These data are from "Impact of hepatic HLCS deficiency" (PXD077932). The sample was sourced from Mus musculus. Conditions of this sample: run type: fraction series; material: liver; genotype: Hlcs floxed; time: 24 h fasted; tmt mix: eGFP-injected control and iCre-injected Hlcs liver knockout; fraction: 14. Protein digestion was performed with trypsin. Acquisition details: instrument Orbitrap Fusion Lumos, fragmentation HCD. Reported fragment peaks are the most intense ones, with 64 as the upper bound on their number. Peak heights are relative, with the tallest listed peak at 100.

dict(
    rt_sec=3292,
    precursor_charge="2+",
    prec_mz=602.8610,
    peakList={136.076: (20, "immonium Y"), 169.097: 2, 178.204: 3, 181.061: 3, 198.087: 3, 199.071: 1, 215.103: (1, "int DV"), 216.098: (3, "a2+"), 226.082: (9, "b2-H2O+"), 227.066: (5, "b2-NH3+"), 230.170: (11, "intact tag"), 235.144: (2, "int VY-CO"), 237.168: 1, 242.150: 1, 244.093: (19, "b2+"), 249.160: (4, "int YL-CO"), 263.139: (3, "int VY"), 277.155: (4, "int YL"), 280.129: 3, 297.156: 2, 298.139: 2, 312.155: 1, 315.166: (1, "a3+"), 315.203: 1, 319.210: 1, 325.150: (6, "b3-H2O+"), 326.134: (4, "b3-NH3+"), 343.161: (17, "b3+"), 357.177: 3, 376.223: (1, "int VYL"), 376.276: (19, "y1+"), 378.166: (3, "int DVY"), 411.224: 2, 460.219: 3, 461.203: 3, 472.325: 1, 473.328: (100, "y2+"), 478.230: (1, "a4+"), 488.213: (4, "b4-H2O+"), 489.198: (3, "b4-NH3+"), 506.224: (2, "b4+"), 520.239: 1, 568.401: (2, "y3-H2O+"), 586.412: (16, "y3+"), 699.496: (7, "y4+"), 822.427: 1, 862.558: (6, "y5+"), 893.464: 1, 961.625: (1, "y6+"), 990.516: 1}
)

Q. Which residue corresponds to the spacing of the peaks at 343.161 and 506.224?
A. gap=163.063; residue=tyrosine (Y); residue mass=163.063

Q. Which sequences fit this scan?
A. QDVYLLPK[+229.1629]
Posterior probability: 99%